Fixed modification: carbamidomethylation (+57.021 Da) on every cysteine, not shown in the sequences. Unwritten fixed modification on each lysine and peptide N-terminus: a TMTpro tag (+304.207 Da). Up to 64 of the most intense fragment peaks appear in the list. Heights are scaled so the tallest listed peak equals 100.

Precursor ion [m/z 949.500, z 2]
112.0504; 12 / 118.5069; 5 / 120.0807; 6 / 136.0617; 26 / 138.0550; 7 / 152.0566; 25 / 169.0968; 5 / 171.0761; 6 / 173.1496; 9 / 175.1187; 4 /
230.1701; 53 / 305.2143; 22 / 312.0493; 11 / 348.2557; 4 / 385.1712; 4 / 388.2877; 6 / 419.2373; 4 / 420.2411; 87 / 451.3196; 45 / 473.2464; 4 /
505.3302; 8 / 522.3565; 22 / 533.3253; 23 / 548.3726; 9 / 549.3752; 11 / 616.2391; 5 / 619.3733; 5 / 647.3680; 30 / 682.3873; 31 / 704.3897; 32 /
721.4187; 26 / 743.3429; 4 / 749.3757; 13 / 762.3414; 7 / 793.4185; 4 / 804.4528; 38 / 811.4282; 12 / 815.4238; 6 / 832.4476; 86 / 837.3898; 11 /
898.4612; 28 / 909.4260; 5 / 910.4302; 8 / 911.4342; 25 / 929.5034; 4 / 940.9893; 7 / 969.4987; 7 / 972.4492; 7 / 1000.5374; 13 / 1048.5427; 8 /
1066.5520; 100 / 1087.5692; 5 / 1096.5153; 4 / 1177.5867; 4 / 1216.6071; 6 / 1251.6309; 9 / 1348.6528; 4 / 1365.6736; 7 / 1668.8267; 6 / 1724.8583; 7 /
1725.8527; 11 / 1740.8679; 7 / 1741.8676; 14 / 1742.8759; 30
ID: DINGQPASECAK, high
Mods: only the fixed ones; Molecular formula: C67[13C]14H134N18[15N]4O27S; Theoretical neutral mass: 1896.9861 Da; Bonds covered: 11 of 11; Protein match: A disintegrin and metalloproteinase with thrombospondin motifs 1 (ADAMTS1, Q9UHI8)
Fragment assignments: int PA (169.0968), cleaved tag (305.2143), int PASE (385.1712), b1 (420.2411), y1 (451.3196), a2 (505.3302), y2 (522.3565), b2 (533.3253), int PASECA (616.2391), a3 (619.3733), b3 (647.3680), y3 (682.3873), b4 (704.3897), y4-H2O (793.4185), a5 (804.4528), y4 (811.4282), b5-NH3 (815.4238), b5 (832.4476), y5 (898.4612), b6 (929.5034), p-NH3 2+ (940.9893), y6 (969.4987), b7 (1000.5374), y7-H2O (1048.5427), y7 (1066.5520), b8 (1087.5692), y8-NH3 (1177.5867), b9 (1216.6071), y9 (1251.6309), y10-NH3 (1348.6528), y10 (1365.6736)

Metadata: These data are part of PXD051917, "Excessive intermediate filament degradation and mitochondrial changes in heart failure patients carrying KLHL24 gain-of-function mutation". Sample organism: Homo sapiens. The proteins underwent trypsin digestion. Run on Orbitrap Exploris 480, fragmented with HCD.